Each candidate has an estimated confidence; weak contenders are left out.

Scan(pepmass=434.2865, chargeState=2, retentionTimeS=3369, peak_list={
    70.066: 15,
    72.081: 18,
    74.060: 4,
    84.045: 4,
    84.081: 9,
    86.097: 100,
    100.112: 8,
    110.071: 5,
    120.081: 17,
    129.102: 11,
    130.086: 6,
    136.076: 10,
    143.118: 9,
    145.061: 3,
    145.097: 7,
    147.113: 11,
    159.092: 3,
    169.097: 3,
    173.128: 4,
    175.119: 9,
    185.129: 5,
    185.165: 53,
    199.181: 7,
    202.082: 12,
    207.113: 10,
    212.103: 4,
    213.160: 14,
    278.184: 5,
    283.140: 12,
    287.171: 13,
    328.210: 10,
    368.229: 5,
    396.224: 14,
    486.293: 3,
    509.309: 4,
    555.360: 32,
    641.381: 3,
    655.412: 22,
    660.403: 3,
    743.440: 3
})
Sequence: no reliable match

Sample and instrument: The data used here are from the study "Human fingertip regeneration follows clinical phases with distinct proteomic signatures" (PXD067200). Sample source (organism): Homo sapiens. Sample details: material: wound fluid; clinical group: fingertip amputation wound; treatment: silicone finger cap. Proteolysis was carried out with trypsin. Acquisition instrument: Q Exactive HF.